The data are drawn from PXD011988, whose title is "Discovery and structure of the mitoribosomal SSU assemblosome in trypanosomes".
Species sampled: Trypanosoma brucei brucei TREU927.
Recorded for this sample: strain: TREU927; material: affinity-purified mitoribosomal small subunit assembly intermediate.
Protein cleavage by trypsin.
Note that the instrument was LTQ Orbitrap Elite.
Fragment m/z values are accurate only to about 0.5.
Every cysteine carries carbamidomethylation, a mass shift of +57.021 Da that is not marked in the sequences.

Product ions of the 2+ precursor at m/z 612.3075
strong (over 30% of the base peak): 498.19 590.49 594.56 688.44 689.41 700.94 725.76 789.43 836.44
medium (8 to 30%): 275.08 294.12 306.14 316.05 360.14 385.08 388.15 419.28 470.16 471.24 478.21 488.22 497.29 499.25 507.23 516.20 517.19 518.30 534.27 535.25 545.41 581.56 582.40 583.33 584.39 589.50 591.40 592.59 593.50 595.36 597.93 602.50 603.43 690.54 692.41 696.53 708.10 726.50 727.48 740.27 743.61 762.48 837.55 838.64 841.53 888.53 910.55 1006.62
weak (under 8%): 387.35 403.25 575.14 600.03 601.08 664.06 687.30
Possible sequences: {"GCGLFGNVLMR": "99%"}
Chemical formula: C52H86N16O14S2
Precursor error: +4.4 ppm
Bonds covered: 7 of 10
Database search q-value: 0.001
Source protein: Prolyl endopeptidase-like (Tb07.26A24.30, Q57XB0)
Residues: 643-653
Precursor neutral mass: 1222.600 Da
Peaks accounted for: 275.08 [b3], 306.14 [y2], 360.14 [a4], 388.15 [b4], 419.28 [y3], 518.30 [y4], 535.25 [b5], 603.43 [precursor-H2O++], 689.41 [y6], 690.54 [y6 isotope], 836.44 [y7], 837.55 [y7 isotope], 1006.62 [y9]